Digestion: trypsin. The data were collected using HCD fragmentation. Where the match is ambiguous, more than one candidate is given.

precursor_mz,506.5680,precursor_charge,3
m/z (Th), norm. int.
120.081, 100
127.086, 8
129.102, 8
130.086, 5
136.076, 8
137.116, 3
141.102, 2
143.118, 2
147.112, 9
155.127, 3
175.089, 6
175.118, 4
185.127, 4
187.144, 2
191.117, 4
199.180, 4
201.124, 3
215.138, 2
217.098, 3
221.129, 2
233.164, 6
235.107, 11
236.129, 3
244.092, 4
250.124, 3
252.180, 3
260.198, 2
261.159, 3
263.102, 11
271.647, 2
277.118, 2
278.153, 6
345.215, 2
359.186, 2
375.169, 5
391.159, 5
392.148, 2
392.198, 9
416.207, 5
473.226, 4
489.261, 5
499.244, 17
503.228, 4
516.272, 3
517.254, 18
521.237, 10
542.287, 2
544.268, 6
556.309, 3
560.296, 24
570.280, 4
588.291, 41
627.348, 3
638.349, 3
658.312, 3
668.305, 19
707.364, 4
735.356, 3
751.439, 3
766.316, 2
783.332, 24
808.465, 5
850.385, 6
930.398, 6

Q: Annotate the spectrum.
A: 120.081 is F immonium, 129.102 is y1-H2O, 130.086 is y1-NH3, 147.112 is y1, 235.107 is int FD-CO, 244.092 is int EN, 250.124 is b5-H2O++, 263.102 is int FD, 277.118 is int FE, 278.153 is y2, 359.186 is b3, 375.169 is y3-NH3, 391.159 is int FEN, 392.198 is y3, 416.207 is b4, 489.261 is a5, 499.244 is b5-H2O, 503.228 is y4-H2O, 517.254 is b5, 521.237 is y4, 560.296 is a6, 570.280 is b6-H2O, 588.291 is b6, 668.305 is y5, 707.364 is a7, 735.356 is b7, 783.332 is y6, 850.385 is b8, 930.398 is y7

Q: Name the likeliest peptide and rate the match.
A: RMAGTAFDFENMK
Confidence in the match: 99%

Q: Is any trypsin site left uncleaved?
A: Missed cleavages: 1; C-terminal to R1.

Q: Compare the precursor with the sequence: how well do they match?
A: The computed m/z is 506.5674; the error is therefore +1.3 ppm.